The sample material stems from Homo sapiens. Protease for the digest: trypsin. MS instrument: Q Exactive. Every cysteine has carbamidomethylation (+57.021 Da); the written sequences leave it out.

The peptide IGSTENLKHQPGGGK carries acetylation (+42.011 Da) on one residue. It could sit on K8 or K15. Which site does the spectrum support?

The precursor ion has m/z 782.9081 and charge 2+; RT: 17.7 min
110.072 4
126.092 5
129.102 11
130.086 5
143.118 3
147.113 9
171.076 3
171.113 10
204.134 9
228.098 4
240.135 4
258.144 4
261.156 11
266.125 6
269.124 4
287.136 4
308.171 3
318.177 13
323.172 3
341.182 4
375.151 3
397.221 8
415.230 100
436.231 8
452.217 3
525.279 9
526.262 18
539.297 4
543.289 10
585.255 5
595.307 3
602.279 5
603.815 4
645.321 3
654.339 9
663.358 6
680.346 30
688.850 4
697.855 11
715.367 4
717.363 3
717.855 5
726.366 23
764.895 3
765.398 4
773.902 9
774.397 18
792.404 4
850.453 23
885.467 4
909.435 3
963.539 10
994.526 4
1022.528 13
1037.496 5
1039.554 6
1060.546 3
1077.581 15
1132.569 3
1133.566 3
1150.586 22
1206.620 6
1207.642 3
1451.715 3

For y4 at 318.177, y5 at 415.230 and b10 at 1150.586, K8 gives a match and placement on K15 gives none. K8 is the modified position, so the peptide reads IGSTENLK(+42.01)HQPGGGK.

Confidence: 90%
Annotation: 147.113 y1, 204.134 y2, 261.156 y3, 318.177 y4, 415.230 y5, 543.289 y6, 680.346 y7, 850.453 y8, 963.539 y9, 1077.581 y10, 539.297 y10++, 1206.620 y11, 603.815 y11++, 654.339 y12++, 697.855 y13++, 1451.715 y14, 726.366 y14++, 171.113 b2, 258.144 b3, 602.279 b6, 715.367 b7, 885.467 b8, 1022.528 b9, 1150.586 b10, 129.102 y1-H2O, 130.086 y1-NH3, 526.262 y6-NH3, 1060.546 y10-NH3, 595.307 y11-NH3++, 688.850 y13-H2O++, 717.363 y14-H2O++, 717.855 y14-NH3++, 240.135 b3-H2O, 341.182 b4-H2O, 585.255 b6-NH3, 1132.569 b10-H2O, 1133.566 b10-NH3, 143.118 a2, 994.526 a9, 773.902 parent-H2O++, 774.397 parent-NH3++, 266.125 int HQ, 269.124 int PGGG, 308.171 int K(+42.01)H, 375.151 int GSTE, 436.231 int K(+42.01)HQ, 110.072 immonium H, 126.092 immonium K(ac)-NH3